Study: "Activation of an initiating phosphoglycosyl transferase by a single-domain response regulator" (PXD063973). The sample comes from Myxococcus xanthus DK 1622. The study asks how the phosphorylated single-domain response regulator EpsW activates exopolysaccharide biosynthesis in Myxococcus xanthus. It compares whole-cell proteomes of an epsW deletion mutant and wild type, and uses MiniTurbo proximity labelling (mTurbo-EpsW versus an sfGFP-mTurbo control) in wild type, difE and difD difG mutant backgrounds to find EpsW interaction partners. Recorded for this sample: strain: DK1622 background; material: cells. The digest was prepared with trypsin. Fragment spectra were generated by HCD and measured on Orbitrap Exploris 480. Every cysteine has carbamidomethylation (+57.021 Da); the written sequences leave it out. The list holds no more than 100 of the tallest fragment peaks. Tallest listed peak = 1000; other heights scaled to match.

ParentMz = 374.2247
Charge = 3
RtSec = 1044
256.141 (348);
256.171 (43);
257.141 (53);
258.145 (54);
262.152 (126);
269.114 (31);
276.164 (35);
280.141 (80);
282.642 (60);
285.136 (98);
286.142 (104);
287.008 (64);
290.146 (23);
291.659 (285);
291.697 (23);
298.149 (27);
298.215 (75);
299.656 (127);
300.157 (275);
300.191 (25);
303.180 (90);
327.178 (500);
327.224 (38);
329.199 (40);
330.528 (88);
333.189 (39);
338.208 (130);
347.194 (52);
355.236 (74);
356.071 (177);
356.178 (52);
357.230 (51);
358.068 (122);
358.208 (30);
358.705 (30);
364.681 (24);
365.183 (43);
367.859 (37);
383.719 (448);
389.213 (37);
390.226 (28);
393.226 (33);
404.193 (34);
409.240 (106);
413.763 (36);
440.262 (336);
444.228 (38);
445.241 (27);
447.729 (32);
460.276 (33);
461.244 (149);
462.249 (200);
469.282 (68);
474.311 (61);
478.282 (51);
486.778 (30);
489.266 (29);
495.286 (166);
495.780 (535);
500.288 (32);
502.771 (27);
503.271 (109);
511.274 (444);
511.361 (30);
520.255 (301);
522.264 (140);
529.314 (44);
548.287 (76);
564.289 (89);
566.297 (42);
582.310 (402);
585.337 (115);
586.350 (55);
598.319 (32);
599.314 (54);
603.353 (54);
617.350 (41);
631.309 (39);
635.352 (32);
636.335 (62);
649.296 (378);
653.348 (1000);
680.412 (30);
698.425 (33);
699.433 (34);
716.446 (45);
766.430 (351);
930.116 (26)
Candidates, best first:
* LQLLAAHAQR, 99%
Mods: none
Monoisotopic mass: 1119.6513 Da
Precursor error: +0.9 ppm
Backbone bonds with an ion: 6 of 9
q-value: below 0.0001
Residues the ladder does not order: L1-Q2, H7-A8, Q9-R10
Ions assigned: y4²⁺ at 256.14, internal AAH at 280.14, y5²⁺ at 291.66, internal LLA at 298.22, y2 at 303.18, y6²⁺ at 327.18, b3-NH3 at 338.21, b3 at 355.24, y7²⁺ at 383.72, internal LAAH at 393.23, y8²⁺ at 440.26, y9-NH3²⁺ at 495.78, y4 at 511.27, y5 at 582.31, y6 at 653.35, y7 at 766.43